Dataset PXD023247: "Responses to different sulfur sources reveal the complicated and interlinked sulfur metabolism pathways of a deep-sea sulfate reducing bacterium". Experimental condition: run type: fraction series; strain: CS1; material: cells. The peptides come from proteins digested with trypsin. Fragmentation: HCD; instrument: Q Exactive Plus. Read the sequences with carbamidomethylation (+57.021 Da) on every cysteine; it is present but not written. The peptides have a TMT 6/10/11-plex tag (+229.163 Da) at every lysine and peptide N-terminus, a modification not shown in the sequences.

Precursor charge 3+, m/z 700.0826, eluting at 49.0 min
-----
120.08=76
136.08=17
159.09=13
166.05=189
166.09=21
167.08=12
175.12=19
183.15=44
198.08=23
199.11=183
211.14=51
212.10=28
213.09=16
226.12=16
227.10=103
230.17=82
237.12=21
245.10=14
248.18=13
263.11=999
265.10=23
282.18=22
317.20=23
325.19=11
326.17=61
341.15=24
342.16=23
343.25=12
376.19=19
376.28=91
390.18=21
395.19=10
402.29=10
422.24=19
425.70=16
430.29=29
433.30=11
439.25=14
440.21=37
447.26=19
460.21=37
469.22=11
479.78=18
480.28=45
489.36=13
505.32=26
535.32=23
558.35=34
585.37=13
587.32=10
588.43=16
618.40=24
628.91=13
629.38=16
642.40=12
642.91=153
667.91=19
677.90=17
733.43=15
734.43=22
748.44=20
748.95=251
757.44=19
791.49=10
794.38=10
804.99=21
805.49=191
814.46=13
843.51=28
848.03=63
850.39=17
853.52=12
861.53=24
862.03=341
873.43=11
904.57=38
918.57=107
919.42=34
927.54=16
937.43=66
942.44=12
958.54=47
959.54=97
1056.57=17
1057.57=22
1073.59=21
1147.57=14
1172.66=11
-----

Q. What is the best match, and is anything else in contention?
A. SIQAQGIKPDLLIPM[Oxidation]
Probability correct: 99%
Lower-ranked matches: none

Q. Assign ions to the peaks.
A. {"166.05": "y1", "263.11": "y2", "376.19": "y3", "317.20": "b1", "430.29": "b2", "558.35": "b3", "629.38": "b4", "757.44": "b5", "814.46": "b6", "927.54": "b7", "642.91": "b8 2+", "748.95": "b10 2+", "805.49": "b11 2+", "862.03": "b12 2+", "918.57": "b13 2+", "199.11": "y2-CH4SO", "245.10": "y2-H2O", "853.52": "b12-NH3 2+", "402.29": "a2", "183.15": "IP-CO internal", "211.14": "IP internal", "213.09": "PD internal", "326.17": "PDL internal", "439.25": "PDLL internal", "230.17": "cleaved tag"}

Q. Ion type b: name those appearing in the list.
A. b1, b2, b3, b4, b5, b6, b7, b8, b10, b11, b12 and b13.

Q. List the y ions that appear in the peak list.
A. y1, y2 and y3.

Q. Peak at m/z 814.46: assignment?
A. What appears at m/z 814.46 is b6, namely the first 6 residues (SIQAQG), charge 1+.